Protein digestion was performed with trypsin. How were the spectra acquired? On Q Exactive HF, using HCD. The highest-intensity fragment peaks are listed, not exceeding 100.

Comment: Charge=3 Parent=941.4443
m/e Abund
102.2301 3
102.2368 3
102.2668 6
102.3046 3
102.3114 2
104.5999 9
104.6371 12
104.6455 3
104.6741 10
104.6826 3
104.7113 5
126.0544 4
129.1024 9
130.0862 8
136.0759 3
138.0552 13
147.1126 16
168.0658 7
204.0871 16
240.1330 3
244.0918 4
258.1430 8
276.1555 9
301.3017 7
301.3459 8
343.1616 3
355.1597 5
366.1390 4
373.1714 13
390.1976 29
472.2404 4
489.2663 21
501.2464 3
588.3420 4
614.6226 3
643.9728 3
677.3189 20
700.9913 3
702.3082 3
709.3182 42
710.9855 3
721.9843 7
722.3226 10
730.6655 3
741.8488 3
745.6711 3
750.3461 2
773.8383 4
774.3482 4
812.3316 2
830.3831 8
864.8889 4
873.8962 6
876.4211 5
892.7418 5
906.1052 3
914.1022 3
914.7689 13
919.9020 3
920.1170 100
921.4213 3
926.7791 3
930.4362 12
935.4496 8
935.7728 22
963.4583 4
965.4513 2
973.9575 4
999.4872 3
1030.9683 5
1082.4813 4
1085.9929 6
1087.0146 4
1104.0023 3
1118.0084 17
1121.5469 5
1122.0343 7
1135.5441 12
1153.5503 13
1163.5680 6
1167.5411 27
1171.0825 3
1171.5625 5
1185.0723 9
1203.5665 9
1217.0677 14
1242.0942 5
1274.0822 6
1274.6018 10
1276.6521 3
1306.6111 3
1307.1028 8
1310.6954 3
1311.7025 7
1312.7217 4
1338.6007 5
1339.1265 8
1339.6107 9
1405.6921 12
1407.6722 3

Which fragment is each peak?
y1 +K: 147.1126
y2 +E: 276.1555
y3 +N: 390.1976
y4 +V: 489.2663
y5 +V: 588.3420
y8 +NCA: 876.4211
y9 +S: 963.4583
y11 +SL: 1163.5680
y12 +L: 1276.6521
y13 +E: 1405.6921
b7: 774.3482
b9(2+) +AR: 501.2464
b13(2+): 709.3182
b14(2+) +E: 773.8383
b15(2+) +L: 830.3831
b16(2+) +S: 873.8962
b17(2+) +L: 930.4362
b18(2+) +S: 973.9575
b19(2+) +N: 1030.9683
b20(2+) +C: 1082.4813
b21(2+) +A: 1118.0084
b22(2+) +V: 1167.5411
b23(2+) +V: 1217.0677
b24(2+) +N: 1274.0822
b25(2+) +E: 1338.6007
y1-H2O: 129.1024
y1-NH3: 130.0862
y2-H2O: 258.1430
y3-NH3: 373.1714
y4-NH3: 472.2404
b6-H2O(2+): 343.1616
b16-H2O(2+): 864.8889
b17-H2O(2+): 921.4213
b18-NH3(2+): 965.4513
prec-CH4SO(3+): 920.1170
prec-H2O(3+): 935.4496
prec-NH3(3+): 935.7728
int. NE: 244.0918

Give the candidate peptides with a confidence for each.
- [Acetyl]-AGRTM[Oxidation]QAARCPTDELSLSNCAVVNEK (0.99)

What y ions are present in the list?
y1, y2, y3, y4, y5, y8, y9, y11, y12 and y13.